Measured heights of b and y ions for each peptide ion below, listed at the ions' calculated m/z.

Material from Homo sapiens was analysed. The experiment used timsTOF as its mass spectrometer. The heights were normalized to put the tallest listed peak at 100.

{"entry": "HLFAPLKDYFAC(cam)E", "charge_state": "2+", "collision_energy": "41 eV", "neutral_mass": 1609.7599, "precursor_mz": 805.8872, "mz": [251.150, 308.091, 379.128, 398.219, 469.256, 526.197, 566.309, 679.393, 804.287, 922.515, 932.382, 1045.466, 1085.578, 1142.519, 1213.556, 1232.646, 1303.683, 1360.624, 1473.708], "intensity": [32, 52, 65, 100, 62, 17, 50, 20, 17, 44, 14, 46, 17, 5, 17, 22, 18, 29, 25], "ann": ["b2+", "y2+", "y3+", "b3+", "b4+", "y4+", "b5+", "b6+", "y6+", "b8+", "y7+", "y8+", "b9+", "y9+", "y10+", "b10+", "b11+", "y11+", "y12+"]}

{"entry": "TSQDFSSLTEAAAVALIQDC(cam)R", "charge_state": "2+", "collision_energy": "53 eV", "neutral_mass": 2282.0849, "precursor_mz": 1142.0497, "mz": [335.150, 432.173, 450.177, 578.235, 579.241, 666.273, 691.319, 804.403, 875.440, 967.437, 974.509, 1045.546, 1096.479, 1116.583, 1187.620, 1238.554, 1316.663], "intensity": [59, 100, 85, 49, 55, 38, 62, 78, 67, 36, 64, 28, 99, 43, 79, 73, 90], "ann": ["y2+", "b4+", "y3+", "y4+", "b5+", "b6+", "y5+", "y6+", "y7+", "b9+", "y8+", "y9+", "b10+", "y10+", "y11+", "b12+", "y12+"]}

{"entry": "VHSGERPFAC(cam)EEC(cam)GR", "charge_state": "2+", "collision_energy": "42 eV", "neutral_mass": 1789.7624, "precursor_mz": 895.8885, "mz": [392.171, 521.214, 650.256, 666.332, 810.287, 1559.637], "intensity": [58, 100, 19, 46, 39, 46], "ann": ["y3+", "y4+", "y5+", "b6+", "y6+", "b13+"]}

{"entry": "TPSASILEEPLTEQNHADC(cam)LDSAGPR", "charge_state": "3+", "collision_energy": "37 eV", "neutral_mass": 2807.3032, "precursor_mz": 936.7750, "mz": [357.177, 444.209, 487.262, 557.293, 670.377, 928.462, 940.931, 990.431, 1005.453, 1069.974, 1183.058], "intensity": [64, 100, 52, 35, 21, 16, 41, 41, 47, 53, 72], "ann": ["b4+", "b5+", "y5+", "b6+", "b7+", "b9+", "y17++", "y9+", "y18++", "y19++", "y21++"]}

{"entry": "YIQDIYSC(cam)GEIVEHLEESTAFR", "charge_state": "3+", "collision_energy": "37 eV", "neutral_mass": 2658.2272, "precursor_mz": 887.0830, "mz": [277.155, 393.224, 405.213, 494.272, 520.240, 633.324, 715.867, 780.389, 796.388, 808.899, 883.420, 888.915, 932.431, 952.473, 1013.962, 1070.504, 1128.018, 1192.047], "intensity": [44, 23, 24, 34, 36, 83, 60, 57, 50, 50, 40, 100, 24, 39, 46, 26, 71, 28], "ann": ["b2+", "y3+", "b3+", "y4+", "b4+", "b5+", "y12++", "y13++", "b6+", "y14++", "b7+", "y15++", "y16++", "y8+", "y17++", "y18++", "y19++", "y20++"]}

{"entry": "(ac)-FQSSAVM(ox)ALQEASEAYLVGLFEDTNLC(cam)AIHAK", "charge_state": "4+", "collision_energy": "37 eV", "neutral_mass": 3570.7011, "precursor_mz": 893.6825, "mz": [355.209, 468.293, 539.330, 699.361, 709.840, 766.382, 794.893, 844.427, 900.969, 926.488, 982.501, 1027.535, 1082.541, 1271.605], "intensity": [68, 50, 32, 33, 86, 77, 80, 46, 86, 42, 100, 67, 75, 20], "ann": ["y3+", "y4+", "y5+", "y6+", "y12++", "y13++", "y14++", "y15++", "y16++", "y8+", "y17++", "y9+", "y19++", "y11+"]}

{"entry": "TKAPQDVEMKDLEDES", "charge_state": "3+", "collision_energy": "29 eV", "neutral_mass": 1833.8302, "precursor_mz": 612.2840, "mz": [230.150, 592.246, 622.303, 641.325, 678.845, 740.394, 743.366, 800.880, 803.351, 835.368, 865.401, 867.399, 966.408, 1095.451], "intensity": [48, 59, 87, 26, 7, 66, 45, 51, 52, 35, 58, 100, 14, 43], "ann": ["b2+", "y5+", "b11++", "b6+", "b12++", "b7+", "b13++", "b14++", "y14++", "y7+", "b15++", "y15++", "y8+", "y9+"]}

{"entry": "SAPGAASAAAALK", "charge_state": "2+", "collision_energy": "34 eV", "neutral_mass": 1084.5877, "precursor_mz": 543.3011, "mz": [402.271, 455.225, 473.308, 544.345, 631.377, 702.414, 773.452, 830.473, 927.526], "intensity": [38, 42, 22, 28, 36, 88, 28, 100, 20], "ann": ["y4+", "b6+", "y5+", "y6+", "y7+", "y8+", "y9+", "y10+", "y11+"]}

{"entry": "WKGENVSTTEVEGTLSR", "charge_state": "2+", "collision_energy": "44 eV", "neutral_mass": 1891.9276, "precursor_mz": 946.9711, "mz": [315.182, 501.246, 533.304, 615.289, 662.347, 714.357, 761.415, 890.458, 902.437, 991.505, 1003.484, 1092.553, 1179.585], "intensity": [100, 54, 10, 45, 20, 83, 43, 48, 86, 41, 50, 71, 39], "ann": ["b2+", "b4+", "y5+", "b5+", "y6+", "b6+", "y7+", "y8+", "b8+", "y9+", "b9+", "y10+", "y11+"]}

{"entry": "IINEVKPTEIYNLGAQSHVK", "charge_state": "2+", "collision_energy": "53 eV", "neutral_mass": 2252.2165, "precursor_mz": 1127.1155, "mz": [383.240, 470.261, 470.272, 569.329, 697.424, 726.389, 794.477, 1024.567, 1556.807], "intensity": [52, 90, 67, 100, 88, 36, 76, 25, 15], "ann": ["y3+", "b4+", "y4+", "b5+", "b6+", "y7+", "b7+", "b9+", "y14+"]}

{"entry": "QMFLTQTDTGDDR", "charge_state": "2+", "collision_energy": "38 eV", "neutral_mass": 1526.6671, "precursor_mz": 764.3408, "mz": [260.106, 290.146, 405.173, 407.175, 462.194, 520.259, 563.242, 621.307, 678.269, 749.365, 779.317, 850.413, 907.375, 965.440, 1008.423, 1121.507, 1123.509, 1268.575], "intensity": [32, 19, 37, 56, 39, 61, 30, 29, 70, 18, 100, 19, 30, 33, 67, 36, 27, 10], "ann": ["b2+", "y2+", "y3+", "b3+", "y4+", "b4+", "y5+", "b5+", "y6+", "b6+", "y7+", "b7+", "y8+", "b8+", "y9+", "y10+", "b10+", "y11+"]}

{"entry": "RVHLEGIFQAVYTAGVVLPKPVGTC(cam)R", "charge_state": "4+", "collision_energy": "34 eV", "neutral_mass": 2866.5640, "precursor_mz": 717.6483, "mz": [318.185, 346.696, 393.236, 493.219, 506.320, 540.801, 576.320, 592.287, 625.854, 677.387, 689.340, 692.384, 727.911, 805.468, 809.443, 858.977, 871.473, 894.495, 914.488, 952.536, 958.525, 1027.572, 1032.059, 1080.595, 1454.815], "intensity": [100, 6, 28, 36, 43, 43, 78, 46, 41, 37, 27, 21, 53, 38, 58, 46, 41, 65, 25, 29, 68, 22, 59, 31, 15], "ann": ["b5++", "b6++", "b3+", "y4+", "b4+", "b9++", "b10++", "y5+", "b11++", "y13++", "y6+", "b6+", "y14++", "b7+", "y15++", "y16++", "b16++", "y17++", "y8+", "b8+", "y18++", "y9+", "y19++", "b9+", "y14+"]}

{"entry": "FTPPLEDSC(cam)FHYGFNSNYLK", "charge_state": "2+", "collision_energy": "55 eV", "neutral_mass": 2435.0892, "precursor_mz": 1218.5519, "mz": [537.303, 624.335, 685.356, 800.383, 885.446, 942.468, 1105.531, 1194.514, 1636.721], "intensity": [58, 20, 22, 37, 36, 9, 81, 31, 100], "ann": ["y4+", "y5+", "b6+", "b7+", "y7+", "y8+", "y9+", "b10+", "y13+"]}